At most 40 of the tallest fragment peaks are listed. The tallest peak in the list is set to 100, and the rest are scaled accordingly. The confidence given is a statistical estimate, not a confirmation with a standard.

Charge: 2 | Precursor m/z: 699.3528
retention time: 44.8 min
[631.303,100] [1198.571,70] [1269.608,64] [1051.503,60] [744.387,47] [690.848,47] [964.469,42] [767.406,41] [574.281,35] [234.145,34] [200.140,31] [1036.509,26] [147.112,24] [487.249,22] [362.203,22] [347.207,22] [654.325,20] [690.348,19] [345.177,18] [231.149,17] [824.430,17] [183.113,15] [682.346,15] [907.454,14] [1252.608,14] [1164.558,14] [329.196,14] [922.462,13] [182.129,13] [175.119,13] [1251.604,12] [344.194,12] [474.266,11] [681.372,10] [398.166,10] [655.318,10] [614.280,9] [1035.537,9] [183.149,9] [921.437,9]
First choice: KAFSGYLGPDQSK, probability 99%
PTMs: none
Explained intensity: 86%
Cleavages seen: 11 of 12
Precursor neutral mass: 1396.691 Da
Residues whose order the peaks leave open: P9-D10
Interpreted peaks: 147.112: y1+; 234.145: y2+; 362.203: y3+; 574.281: y5+; 631.303: y6+; 744.387: y7+; 907.454: y8+; 964.469: y9+; 1051.503: y10+; 1198.571: y11+; 1269.608: y12+; 200.140: b2+; 347.207: b3+; 654.325: b6+; 767.406: b7+; 824.430: b8+; 1036.509: b10+; 1164.558: b11+; 1251.604: b12+; 344.194: y3-H2O+; 345.177: y3-NH3+; 614.280: y6-NH3+; 182.129: b2-H2O+; 183.113: b2-NH3+; 329.196: b3-H2O+; 690.348: precursor-H2O++; 690.848: precursor-NH3++; 398.166: internal GPDQ; 1252.608: b12+ isotope

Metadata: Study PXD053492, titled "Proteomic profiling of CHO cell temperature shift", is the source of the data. Origin (species): Cricetulus griseus. Sample details: strain: CHO-K1 (monoclonal antibody producing); material: cells; medium: SFM-II; treatment: temperature shift to 31 °C. Digested with trypsin. Note that the data were acquired on Orbitrap Eclipse with HCD fragmentation.